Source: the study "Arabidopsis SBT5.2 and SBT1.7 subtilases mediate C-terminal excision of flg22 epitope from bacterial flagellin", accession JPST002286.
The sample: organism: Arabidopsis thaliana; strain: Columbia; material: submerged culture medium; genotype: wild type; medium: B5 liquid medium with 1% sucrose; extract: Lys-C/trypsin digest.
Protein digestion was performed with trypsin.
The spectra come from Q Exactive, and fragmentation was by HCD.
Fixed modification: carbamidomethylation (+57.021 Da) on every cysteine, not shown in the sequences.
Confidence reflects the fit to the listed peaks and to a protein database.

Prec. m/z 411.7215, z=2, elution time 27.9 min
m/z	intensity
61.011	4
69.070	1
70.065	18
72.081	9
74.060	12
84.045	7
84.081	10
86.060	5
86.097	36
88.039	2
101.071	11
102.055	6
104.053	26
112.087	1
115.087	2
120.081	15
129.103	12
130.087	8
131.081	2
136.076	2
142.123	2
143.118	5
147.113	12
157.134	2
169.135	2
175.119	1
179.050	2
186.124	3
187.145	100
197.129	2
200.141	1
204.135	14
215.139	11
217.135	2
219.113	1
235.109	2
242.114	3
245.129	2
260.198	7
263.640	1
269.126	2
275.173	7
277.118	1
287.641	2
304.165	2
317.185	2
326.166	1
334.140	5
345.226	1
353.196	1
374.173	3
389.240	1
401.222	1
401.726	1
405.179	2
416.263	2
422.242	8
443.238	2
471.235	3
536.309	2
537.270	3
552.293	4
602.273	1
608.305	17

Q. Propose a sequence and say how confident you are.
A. TLADFAGK - 0.99

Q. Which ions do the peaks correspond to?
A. a1 at 74.06 | imm(K-NH3) at 84.08 | imm(L/I) at 86.10 | imm(D) at 88.04 | imm(F) at 120.08 | y1-H2O at 129.10 | y1-NH3 at 130.09 | y1 at 147.11 | y2-H2O at 186.12 | a2 at 187.15 | b2-H2O at 197.13 | y2 at 204.14 | b2 at 215.14 | FA internal at 219.11 | y3 at 275.17 | ADF internal at 334.14 | ADFA internal at 405.18 | y4 at 422.24 | y5 at 537.27 | y6 at 608.31